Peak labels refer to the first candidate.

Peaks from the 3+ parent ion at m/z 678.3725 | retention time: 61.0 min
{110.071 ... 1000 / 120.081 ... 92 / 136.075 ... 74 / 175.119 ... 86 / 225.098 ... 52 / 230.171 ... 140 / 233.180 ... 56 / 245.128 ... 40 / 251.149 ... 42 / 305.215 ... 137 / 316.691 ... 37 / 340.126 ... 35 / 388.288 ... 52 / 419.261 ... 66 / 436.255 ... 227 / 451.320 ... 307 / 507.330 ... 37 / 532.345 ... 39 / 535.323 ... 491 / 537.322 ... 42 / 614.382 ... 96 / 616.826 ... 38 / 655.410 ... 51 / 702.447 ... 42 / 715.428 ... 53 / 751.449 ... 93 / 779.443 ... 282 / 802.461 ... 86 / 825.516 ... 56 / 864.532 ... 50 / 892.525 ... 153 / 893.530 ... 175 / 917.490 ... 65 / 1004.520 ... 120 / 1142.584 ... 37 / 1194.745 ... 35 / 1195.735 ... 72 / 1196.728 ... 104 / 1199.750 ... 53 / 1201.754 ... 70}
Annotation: 451.320 is y1+ +K[TMTpro], 614.382 is y2+ +Y, 715.428 is y3+ +T, 802.461 is y4+ +S, 917.490 is y5+ +D, 1004.520 is y6+ +S, 436.255 is b1+ +[TMTpro]-M, 535.323 is b2+ +V, 779.443 is b4+ +PF, 892.525 is b5+ +L, 507.330 is a2+, 751.449 is a4+, 864.532 is a5+, 225.098 is internal HS, 245.128 is internal PF, 251.149 is internal LH, 340.126 is internal HSD, 110.071 is immonium H, 120.081 is immonium F, 136.075 is immonium Y, 305.215 is intact tag
Candidate sequences: {"[TMTpro]-MVPFLHSDSTYK[TMTpro]": "high, 99%"}
Theoretical neutral mass: 2032.0949 Da; Error: +0.4 ppm; Share of listed intensity explained: 74%; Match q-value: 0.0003; From protein: tRNA (guanine(10)-N(2))-methyltransferase TRMT11 (TRMT11, Q7Z4G4); Location: 98-109; Species: Homo sapiens; Neutral mass: 2032.096 Da; Order not fixed by the main ion series: P3-F4

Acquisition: Derived from Homo sapiens. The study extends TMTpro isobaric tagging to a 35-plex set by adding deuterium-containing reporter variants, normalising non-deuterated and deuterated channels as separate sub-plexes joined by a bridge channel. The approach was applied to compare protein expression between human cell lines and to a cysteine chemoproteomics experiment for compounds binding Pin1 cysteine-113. Recorded for this sample: material: cells. The digesting enzyme was trypsin. Dissociation method: HCD.